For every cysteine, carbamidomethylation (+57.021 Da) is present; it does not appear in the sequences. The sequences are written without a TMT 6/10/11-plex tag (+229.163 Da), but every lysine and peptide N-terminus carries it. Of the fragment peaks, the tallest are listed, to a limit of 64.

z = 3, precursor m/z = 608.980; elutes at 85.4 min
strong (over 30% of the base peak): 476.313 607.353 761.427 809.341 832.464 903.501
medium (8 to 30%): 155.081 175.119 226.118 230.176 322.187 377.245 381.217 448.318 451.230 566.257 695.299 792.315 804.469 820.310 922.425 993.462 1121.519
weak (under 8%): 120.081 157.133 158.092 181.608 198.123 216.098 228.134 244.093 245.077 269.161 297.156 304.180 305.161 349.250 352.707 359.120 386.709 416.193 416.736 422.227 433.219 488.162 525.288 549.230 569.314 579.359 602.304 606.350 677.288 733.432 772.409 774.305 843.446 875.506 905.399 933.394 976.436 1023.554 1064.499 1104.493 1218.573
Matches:
1) FVMPGAALNEDEFR 0.99
Modified residues: only the fixed ones
Chemical formula: C79[13C]4H126N19[15N]O24S
Matched intensity: 72%
Protein match: ATP-dependent 6-phosphofructokinase isozyme 2 (pfkB, P06999)
Position in protein: 106-119
Matched peaks: 607.353 b3+; 761.427 b5+; 809.341 y6+; 832.464 b6+; 903.501 b7+; 322.187 y2+; 922.425 y7+; 451.230 y3+; 566.257 y4+; 695.299 y5+; 792.315 y6-NH3+; 175.119 y1+; 993.462 y8+; 226.118 y3++; 155.081 int PG; 1121.519 y10+; 305.161 y2-NH3+; 297.156 int PGAA; 677.288 y5-H2O+; 905.399 y7-NH3+; 120.081 imm(F); 875.506 a7+; 158.092 y1-NH3+; 244.093 int NE; 1218.573 y11+; 433.219 y3-H2O+; 1064.499 y9+; 245.077 int ED; 488.162 int NEDE; 228.134 int LN; 976.436 y8-NH3+; 359.120 int NED; 549.230 y4-NH3+; 1104.493 y10-NH3+; 216.098 int NE-CO

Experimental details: The sample originates from Escherichia coli. Proteins were subjected to digestion with trypsin. Run on Orbitrap Fusion, fragmented with HCD.